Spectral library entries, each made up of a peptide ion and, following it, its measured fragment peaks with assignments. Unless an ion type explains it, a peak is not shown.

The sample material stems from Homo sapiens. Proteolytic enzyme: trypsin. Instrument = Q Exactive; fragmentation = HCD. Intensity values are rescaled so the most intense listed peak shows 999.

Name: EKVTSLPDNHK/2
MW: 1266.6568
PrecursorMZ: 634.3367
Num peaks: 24
110.0713 198 imm(H)
129.1020 999 y1-18
130.0860 72 y1-17
147.1126 146 y1
240.1338 653 b2-18
258.1445 196 b2
284.1710 69 y2
339.2017 249 b3-18
357.2123 518 b3
398.2130 156 y3
440.2505 76 b4-18
464.1879 41 int PDNH
569.8116 91 y10(2+)
592.2825 118 y5-18
593.2678 97 y5-17
610.2922 665 y5
625.3269 169 precursor-18(2+)
640.3641 65 b6-18
723.3749 127 y6
810.4077 307 y7
893.4424 89 y8-18
894.4326 114 y8-17
911.4547 671 y8
1010.5233 505 y9
Reliability: 0.99

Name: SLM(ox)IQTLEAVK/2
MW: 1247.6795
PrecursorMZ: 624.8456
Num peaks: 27
102.0551 53 imm(E)
129.1020 220 y1-18
130.0860 180 y1-17
147.1124 375 y1
173.1281 999 a2
201.1229 308 b2
233.1314 416 int LM(ox)-28
246.1807 109 y2
261.1263 170 int LM(ox)
284.1596 88 b3-64
317.2175 207 y3
330.1476 59 b3-18
348.1578 432 b3
389.1841 104 int M(ox)IQ
415.2173 86 int TLEA
446.2597 212 y4
492.7891 161 y9-64(2+)
524.7875 68 y9(2+)
559.3430 157 y5
592.8461 151 precursor-64(2+)
660.3904 471 y6
770.4370 133 y7-18
771.4230 282 y7-17
788.4485 715 y7
901.5325 849 y8
984.5679 328 y9-64
1048.5668 357 y9
Reliability: 0.99

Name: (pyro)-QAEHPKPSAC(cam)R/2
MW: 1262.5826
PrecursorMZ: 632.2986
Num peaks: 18
110.0714 292 imm(H)
175.1189 88 y1
226.1545 92 int PK
249.0973 16 int EH-18
267.1076 13 int EH
421.1823 320 a4
449.1775 408 b4
467.7362 41 y8-18(2+)
476.7415 81 y8(2+)
493.2163 14 y4
546.2338 16 b5
590.2700 377 y5
623.2911 43 precursor-18(2+)
623.7850 72 precursor-17(2+)
674.3234 83 b6
718.3615 74 y6
798.3954 18 y7-17
815.4175 999 y7
Reliability: 0.99

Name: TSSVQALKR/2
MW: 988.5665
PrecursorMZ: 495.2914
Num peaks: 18
159.1123 146 int SV-28
161.0916 408 a2
171.0760 140 b2-18
175.1188 284 y1
187.1072 77 int SV
189.0868 321 b2
258.1081 297 b3-18
303.2138 119 y2
357.1770 118 b4-18
401.2495 241 y7(2+)
416.2975 130 y3
444.7659 189 y8(2+)
487.3339 519 y4
598.3683 150 y5-17
615.3912 922 y5
714.4586 355 y6
801.4910 999 y7
888.5203 207 y8
Reliability: 0.99